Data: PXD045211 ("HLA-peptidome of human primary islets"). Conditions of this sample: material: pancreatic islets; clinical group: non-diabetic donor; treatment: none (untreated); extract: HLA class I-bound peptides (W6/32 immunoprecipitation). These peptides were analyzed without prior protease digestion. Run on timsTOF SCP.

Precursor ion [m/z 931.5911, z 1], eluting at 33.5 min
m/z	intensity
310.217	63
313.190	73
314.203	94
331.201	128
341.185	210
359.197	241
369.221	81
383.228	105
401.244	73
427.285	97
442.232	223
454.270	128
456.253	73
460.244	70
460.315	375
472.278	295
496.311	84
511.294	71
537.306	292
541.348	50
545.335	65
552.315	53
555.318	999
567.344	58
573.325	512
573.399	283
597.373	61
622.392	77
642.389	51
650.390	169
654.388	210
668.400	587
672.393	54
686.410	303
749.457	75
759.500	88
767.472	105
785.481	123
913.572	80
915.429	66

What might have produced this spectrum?
ATSVITIVK
Certainty: secure
Competing matches: nothing close

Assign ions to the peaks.
555.318 (b6-H2O), 668.400 (b7-H2O), 573.325 (b6), 460.315 (y4), 686.410 (b7), 472.278 (b5), 573.399 (y5), 359.197 (b4), 341.185 (b4-H2O), 454.270 (b5-H2O), 331.201 (a4), 785.481 (b8), 767.472 (b8-H2O), 314.203 (internal VIT), 759.500 (y7), 913.572 (parent-H2O), 401.244 (internal TSVI), 545.335 (a6)

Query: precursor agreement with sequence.
Computed m/z 931.5823, giving +9.5 ppm error.